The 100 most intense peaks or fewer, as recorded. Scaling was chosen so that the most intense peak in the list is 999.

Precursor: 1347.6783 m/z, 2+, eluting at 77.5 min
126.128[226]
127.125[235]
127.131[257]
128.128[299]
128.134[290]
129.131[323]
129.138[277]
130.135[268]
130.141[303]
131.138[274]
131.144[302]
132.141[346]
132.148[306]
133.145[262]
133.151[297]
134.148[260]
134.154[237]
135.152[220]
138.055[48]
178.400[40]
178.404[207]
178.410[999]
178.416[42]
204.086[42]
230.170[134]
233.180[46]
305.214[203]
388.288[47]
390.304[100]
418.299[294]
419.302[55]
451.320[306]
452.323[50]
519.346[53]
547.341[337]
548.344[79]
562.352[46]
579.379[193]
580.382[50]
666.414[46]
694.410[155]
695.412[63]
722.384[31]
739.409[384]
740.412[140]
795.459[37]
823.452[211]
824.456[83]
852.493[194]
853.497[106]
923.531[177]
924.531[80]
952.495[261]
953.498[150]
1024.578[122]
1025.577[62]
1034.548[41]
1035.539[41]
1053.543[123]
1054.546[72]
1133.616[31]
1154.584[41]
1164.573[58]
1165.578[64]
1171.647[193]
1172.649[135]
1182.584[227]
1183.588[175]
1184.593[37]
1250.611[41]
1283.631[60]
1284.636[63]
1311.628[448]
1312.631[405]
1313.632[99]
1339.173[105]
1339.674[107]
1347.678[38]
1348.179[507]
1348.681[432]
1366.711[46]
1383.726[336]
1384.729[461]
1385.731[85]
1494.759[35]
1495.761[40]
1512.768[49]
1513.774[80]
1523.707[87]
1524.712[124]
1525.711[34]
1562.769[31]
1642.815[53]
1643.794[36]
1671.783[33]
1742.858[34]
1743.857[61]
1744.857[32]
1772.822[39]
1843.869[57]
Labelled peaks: y1 +K(+304.21) (451.320), y2 +Q (579.379), y3 +C(+57.02) (739.409), y4 +L (852.493), y5 +A (923.531), y6 +T (1024.578), y7 +F (1171.647), y9 +PD (1383.726), y10 +E (1512.768), y12 +TE (1742.858), b1 +(+304.21)-L (418.299), b2 +E (547.341), b3 +F (694.410), b4 +E (823.452), b5 +E (952.495), b6 +T (1053.543), b7 +E (1182.584), b8 +E (1311.628), b10 +PD (1523.707), y2-NH3 (562.352), y3-NH3 (722.384), y9-NH3 (1366.711), y10-H2O (1494.759), b6-H2O (1035.539), b7-H2O (1164.573), a1 (390.304), a2 (519.346), a3 (666.414), a4 (795.459), a7 (1154.584), a8 (1283.631), precursor-NH3²⁺ (1339.173), precursor²⁺ (1347.678), tag ion (305.214), tag reporter (126.128), tag reporter (127.125), tag reporter (127.131), tag reporter (128.128), tag reporter (128.134), tag reporter (129.131), tag reporter (129.138), tag reporter (130.135), tag reporter (130.141), tag reporter (131.138), tag reporter (131.144), tag reporter (132.141), tag reporter (132.148), tag reporter (133.145), tag reporter (133.151), tag reporter (134.148), tag reporter (134.154), tag reporter (135.152), b1 13C (419.302), y1 13C (452.323), b2 13C (548.344), y2 13C (580.382), b3 13C (695.412), y3 13C (740.412), b4 13C (824.456), y4 13C (853.497), y5 13C (924.531), b5 13C (953.498), y6 13C (1025.577), b6 13C (1054.546), b7-H2O 13C (1165.578), y7 13C (1172.649), b7 13C (1183.588), b7 13C2 (1184.593), a8 13C (1284.636), b8 13C (1312.631), b8 13C2 (1313.632), precursor-NH3²⁺ 13C (1339.674), y9 13C (1384.729), y9 13C2 (1385.731), y10-H2O 13C (1495.761), y10 13C (1513.774), b10 13C (1524.712), b10 13C2 (1525.711), y12 13C (1743.857), y12 13C2 (1744.857)
Candidates:
  (+304.21)-LEFEETEEPDFTALC(+57.02)QK(+304.21) (prob. 99%)
Mods: a TMTpro tag on the N-terminus, carbamidomethylation on C15 and a TMTpro tag on K17; Calculated mass: 2693.3391 Da; Error: +1.1 ppm; Share of listed intensity explained: 82%; Bond coverage: 15 of 16; Residues the ladder does not order: P9-D10

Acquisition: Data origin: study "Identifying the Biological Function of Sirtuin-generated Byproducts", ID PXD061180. Taxon: Homo sapiens. Conditions of this sample: strain: HCT116; material: cell lysate; extract: soluble fraction after 48-58 °C heat gradient; multiplexed treatments: water control, O-acetyl-ADP-ribose, ADP-ribose, nicotinamide, NAD, AMP (1 mM each). Cleaved with trypsin. Instrument and fragmentation method: Orbitrap Fusion Lumos, HCD.